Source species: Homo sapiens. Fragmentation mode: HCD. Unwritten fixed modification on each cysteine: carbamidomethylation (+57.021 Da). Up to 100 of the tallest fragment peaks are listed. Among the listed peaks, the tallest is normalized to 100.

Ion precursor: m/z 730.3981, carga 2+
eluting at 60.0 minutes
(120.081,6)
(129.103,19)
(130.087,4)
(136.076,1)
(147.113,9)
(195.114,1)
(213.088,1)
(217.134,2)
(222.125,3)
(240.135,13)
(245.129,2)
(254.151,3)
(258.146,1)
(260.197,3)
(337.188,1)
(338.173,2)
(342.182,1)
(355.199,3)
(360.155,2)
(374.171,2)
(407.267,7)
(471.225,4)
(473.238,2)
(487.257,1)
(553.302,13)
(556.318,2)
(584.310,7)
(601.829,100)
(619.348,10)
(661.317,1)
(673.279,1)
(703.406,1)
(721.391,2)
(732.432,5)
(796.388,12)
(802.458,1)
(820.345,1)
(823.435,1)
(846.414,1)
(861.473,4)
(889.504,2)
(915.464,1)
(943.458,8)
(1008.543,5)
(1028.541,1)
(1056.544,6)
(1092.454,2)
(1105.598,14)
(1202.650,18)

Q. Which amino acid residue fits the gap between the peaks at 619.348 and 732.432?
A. The interval measures 113.084 and matches leucine or isoleucine (L/I), residue mass 113.084.

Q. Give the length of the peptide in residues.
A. Peptide length = 12 residues.

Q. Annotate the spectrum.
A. 147.113 y1+; 260.197 y2+; 407.267 y3+; 619.348 y5+; 732.432 y6+; 861.473 y7+; 1008.543 y8+; 1105.598 y9+; 553.302 y9++; 1202.650 y10+; 601.829 y10++; 258.146 b2+; 355.199 b3+; 129.103 y1-H2O+; 130.087 y1-NH3+; 240.135 b2-H2O+; 337.188 b3-H2O+; 338.173 b3-NH3+; 823.435 b7-H2O+; 721.391 parent-H2O++; 195.114 PP internal; 213.088 PD internal; 217.134 PF-CO internal; 245.129 PF internal; 342.182 PPF internal; 360.155 PDF internal; 374.171 PFE internal; 471.225 PPFE internal; 473.238 LPDF internal; 487.257 PFEL internal; 584.310 PPFEL internal; 120.081 imm. F

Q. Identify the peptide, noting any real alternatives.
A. EKPPFELPDFIK, 99%

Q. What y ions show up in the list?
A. y1, y2, y3, y5, y6, y7, y8, y9 and y10.

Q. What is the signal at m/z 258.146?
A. m/z 258.146 is b2+: the first 2 residues (EK), charge 1+.

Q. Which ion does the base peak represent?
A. Ion: y10++. m/z: 601.829. Corresponds to the last 10 residues (PPFELPDFIK), charge 2+.

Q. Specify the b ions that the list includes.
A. b2 and b3.